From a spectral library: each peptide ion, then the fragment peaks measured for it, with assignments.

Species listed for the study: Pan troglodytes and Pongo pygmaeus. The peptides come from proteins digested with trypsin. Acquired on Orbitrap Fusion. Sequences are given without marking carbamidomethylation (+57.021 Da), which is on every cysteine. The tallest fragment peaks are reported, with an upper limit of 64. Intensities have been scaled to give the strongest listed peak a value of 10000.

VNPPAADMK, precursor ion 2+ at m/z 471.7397
(127.06 524) / (129.10 637) / (147.11 959) (y1) / (169.10 1043) / (186.12 637) (a2) /
(197.09 1274) (b2-NH3) / (199.11 478) / (201.13 797) / (214.11 956) / (214.13 956) /
(215.12 478) / (246.18 564) / (266.15 481) / (278.15 2856) (y2) / (337.19 654) (PPAA internal) /
(345.23 607) / (355.16 521) (PAAD internal) / (422.21 637) (y8²⁺) / (452.22 3826) (PPAAD internal) / (463.21 941) /
(486.21 637) / (502.29 478) / (515.34 364) / (516.22 362) / (532.21 521) /
(535.26 452) (y5) / (564.25 452) / (583.27 813) / (630.30 452) / (632.30 2229) (y6) /
(632.32 2078) / (698.35 640) / (700.37 478) / (708.33 611) / (711.36 481) (y7-H2O) /
(729.33 1740) / (729.36 5474) (y7) / (729.36 10000) / (730.31 319) / (730.40 770) /
(768.37 322) / (810.42 452) / (843.40 322) (y8)
Confidence in the match: 0.99